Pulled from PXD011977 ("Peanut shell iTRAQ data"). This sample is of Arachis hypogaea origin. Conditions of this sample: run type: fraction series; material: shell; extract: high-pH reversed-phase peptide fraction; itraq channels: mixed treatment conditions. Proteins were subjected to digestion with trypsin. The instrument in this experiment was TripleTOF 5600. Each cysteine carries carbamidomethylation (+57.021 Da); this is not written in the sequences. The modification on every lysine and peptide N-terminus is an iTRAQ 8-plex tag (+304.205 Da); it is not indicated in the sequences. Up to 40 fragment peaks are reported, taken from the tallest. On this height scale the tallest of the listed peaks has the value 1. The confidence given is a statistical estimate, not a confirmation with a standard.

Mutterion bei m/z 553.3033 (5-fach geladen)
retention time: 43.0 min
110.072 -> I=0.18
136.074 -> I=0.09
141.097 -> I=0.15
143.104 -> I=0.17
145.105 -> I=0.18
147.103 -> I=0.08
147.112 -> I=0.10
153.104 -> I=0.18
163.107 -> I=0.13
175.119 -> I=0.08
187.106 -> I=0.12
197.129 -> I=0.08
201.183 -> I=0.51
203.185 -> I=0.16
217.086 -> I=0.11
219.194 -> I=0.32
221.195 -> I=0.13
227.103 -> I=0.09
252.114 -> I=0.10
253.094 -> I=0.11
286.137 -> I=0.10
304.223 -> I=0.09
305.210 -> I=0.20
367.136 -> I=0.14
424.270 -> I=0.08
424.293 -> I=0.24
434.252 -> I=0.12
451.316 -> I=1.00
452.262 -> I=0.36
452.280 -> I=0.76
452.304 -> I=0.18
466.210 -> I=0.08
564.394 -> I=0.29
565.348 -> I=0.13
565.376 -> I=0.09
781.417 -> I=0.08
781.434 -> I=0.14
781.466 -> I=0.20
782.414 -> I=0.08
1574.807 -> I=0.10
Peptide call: FITDVGATVNHDPEIGDLLK
How sure: 90%
Formula: C110[13C]14H200N30[15N]2O38
Bonds covered: 5 of 19
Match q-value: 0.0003
Observed mass: 2761.480 Da
Residues the ladder does not order: I2-D4, V5-D12, P13-L18
Peak annotations: 110.072 is Imm-H, 286.137 is int IGD, 305.210 is intact tag, 367.136 is int NHD, 451.316 is y1, 452.280 is b1, 564.394 is y2, 781.434 is b4, 1574.807 is b12